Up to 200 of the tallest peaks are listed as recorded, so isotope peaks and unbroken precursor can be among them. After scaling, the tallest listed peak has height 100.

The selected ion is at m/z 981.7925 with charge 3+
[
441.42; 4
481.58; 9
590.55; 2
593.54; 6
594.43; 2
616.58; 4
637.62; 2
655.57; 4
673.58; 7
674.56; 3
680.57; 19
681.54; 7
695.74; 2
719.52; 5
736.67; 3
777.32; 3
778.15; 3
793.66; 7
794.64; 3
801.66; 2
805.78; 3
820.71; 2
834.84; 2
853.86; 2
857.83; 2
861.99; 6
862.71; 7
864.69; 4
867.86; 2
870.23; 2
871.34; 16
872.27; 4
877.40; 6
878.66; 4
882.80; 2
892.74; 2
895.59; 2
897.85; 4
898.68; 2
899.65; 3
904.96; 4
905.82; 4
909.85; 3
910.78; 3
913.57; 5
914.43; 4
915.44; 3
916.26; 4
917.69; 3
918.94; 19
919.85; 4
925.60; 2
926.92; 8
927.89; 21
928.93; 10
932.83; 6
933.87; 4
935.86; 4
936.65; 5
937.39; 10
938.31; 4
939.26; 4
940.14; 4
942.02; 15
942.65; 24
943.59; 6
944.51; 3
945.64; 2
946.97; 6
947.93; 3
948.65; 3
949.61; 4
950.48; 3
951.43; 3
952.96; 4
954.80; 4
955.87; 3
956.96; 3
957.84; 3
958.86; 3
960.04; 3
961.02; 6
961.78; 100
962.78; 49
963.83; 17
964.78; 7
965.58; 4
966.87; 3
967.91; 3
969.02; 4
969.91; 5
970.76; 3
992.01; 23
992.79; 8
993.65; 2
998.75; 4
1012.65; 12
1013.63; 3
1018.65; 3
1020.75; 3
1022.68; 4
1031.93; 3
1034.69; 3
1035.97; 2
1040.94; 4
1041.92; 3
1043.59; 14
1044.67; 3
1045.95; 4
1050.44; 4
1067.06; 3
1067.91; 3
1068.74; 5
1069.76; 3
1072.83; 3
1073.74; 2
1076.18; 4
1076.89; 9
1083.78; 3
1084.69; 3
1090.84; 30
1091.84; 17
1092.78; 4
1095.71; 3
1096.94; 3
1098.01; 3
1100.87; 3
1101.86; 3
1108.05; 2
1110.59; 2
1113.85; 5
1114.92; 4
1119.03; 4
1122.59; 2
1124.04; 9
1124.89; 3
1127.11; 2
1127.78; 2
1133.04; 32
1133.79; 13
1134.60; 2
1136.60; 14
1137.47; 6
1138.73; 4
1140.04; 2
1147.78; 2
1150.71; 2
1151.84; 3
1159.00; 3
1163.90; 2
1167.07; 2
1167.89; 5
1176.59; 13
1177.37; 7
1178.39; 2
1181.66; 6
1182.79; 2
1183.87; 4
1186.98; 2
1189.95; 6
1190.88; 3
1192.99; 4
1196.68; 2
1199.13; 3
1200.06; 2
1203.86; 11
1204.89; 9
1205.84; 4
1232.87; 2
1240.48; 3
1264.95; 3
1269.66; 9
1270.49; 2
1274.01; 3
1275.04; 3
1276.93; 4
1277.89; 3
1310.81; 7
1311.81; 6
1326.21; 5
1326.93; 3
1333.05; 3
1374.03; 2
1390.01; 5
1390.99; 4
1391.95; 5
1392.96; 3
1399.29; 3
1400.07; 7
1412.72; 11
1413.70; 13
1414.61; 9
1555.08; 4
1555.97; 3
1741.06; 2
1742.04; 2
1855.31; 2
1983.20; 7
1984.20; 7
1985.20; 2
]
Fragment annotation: 593.54 is y5 | 680.57 is y6 | 793.66 is y7 | 864.69 is y8 | 961.78 is y9 | 481.58 is y9^2 | 1090.84 is y10 | 1203.86 is y11 | 673.58 is b6 | 998.75 is b9 | 871.34 is b15^2 | 927.89 is b16^2 | 992.01 is b17^2 | 594.43 is y5 isotope | 674.56 is b6 isotope | 681.54 is y6 isotope | 794.64 is y7 isotope | 962.78 is y9 isotope | 1091.84 is y10 isotope
Putative peptide: SHSFTLPDLDYDYGELEPAISGEIM(ox)K 99%
Mods: oxidation on M25; Calculated mass: 2942.3532 Da; Precursor error: +0.8 ppm; Bonds covered: 9 of 25; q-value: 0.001; Measured neutral mass: 2942.356 Da; Cleavage: one end was not made by the enzyme

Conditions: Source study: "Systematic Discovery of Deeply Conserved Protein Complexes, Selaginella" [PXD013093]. The sample was prepared from Selaginella moellendorffii. Conditions of this sample: run type: fraction series; material: green tissue; extract: native protein extract, size exclusion chromatography; fraction: SEC fraction 26. Protein digestion was performed with trypsin. The mass spectrometer was Orbitrap Fusion Lumos. Low-resolution MS/MS; allow 0.5 m/z on fragment masses.